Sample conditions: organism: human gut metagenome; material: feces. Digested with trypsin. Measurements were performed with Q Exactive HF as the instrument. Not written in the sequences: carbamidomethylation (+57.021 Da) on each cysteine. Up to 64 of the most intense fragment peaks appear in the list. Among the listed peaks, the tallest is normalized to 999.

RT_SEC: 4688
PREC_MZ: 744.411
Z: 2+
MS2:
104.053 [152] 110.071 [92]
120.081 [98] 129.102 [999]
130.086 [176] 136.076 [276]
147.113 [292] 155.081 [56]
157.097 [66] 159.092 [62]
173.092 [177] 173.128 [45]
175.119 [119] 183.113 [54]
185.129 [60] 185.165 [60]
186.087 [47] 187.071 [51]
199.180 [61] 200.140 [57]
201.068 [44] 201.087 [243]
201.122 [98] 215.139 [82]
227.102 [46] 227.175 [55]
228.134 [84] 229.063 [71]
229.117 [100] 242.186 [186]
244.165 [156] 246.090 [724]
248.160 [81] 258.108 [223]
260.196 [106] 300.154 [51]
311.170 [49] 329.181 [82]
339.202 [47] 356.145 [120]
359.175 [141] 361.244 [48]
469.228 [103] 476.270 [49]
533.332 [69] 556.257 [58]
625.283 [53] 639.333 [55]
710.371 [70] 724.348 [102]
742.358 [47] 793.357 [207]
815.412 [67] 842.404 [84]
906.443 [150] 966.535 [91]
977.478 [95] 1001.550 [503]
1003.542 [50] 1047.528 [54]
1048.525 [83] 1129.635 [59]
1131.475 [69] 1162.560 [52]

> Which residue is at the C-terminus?
Lysine, i.e. K.

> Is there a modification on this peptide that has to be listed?
Modifications to report: none.

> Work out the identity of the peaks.
| m/z | ion |
|---|---|
| 147.113 | y1 +K |
| 260.196 | y2 +I |
| 533.332 | y5 +SSV |
| 1001.550 | y9 |
| 1129.635 | y10 +K |
| 246.090 | b2 +MN |
| 359.175 | b3 +L |
| 842.404 | b7 |
| 129.102 | y1-H2O |
| 130.086 | y1-NH3 |
| 242.186 | y2-H2O |
| 229.063 | b2-NH3 |
| 356.145 | internal PEE |
| 469.228 | internal PEEI |
| 556.257 | internal PEEIS |
| 104.053 | M immonium |

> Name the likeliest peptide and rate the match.
#1 MNLKPEEISSVIK [confident]